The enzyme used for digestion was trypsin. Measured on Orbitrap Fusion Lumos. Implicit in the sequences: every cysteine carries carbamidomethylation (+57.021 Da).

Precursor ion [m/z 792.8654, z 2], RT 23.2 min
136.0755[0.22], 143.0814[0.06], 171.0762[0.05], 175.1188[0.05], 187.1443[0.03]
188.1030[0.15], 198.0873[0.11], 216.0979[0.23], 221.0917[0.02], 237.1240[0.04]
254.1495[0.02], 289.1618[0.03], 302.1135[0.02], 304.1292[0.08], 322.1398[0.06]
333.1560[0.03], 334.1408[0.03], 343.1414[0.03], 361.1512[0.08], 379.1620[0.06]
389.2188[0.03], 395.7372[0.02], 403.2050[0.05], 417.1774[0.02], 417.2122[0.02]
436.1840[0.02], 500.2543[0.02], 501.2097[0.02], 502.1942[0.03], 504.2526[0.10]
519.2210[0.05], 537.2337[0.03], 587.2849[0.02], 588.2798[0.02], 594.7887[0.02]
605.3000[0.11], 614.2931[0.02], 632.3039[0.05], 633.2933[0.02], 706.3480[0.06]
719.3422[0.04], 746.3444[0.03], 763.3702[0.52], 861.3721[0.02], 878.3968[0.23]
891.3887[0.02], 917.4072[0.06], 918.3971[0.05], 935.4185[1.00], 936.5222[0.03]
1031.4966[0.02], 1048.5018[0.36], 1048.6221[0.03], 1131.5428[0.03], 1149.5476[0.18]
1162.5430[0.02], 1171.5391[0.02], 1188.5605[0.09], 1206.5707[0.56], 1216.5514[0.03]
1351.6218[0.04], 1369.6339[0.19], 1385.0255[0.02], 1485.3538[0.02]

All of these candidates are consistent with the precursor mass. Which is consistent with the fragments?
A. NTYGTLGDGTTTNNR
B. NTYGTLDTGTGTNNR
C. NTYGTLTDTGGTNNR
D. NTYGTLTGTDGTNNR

A: NTYGTLGDGTTTNNR. The matched b and y ions number 17 for A, 14 for B, 14 for C and 13 for D.

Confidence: 99%
Peak assignments:
935.4185,y9
1206.5707,y12
763.3702,y7
1048.5018,y10
216.0979,b2
878.3968,y8
136.0755,imm Y
1369.6339,y13
1149.5476,y11
188.1030,a2
605.3000,y5
198.0873,b2-H2O
504.2526,y4
1188.5605,y12-H2O
304.1292,TYG-H2O internal
361.1512,b3-H2O
706.3480,y6
379.1620,b3
917.4072,y9-H2O
322.1398,TYG internal
632.3039,b6-H2O
175.1188,y1
519.2210,b5-H2O
403.2050,y3
918.3971,y9-NH3
1351.6218,y13-H2O
289.1618,y2
746.3444,y7-NH3
1131.5428,y11-H2O
537.2337,b5
221.0917,YG internal
861.3721,b9-H2O
588.2798,y5-NH3
587.2849,y5-H2O
594.7887,y12-H2O++
436.1840,b4
633.2933,b6-NH3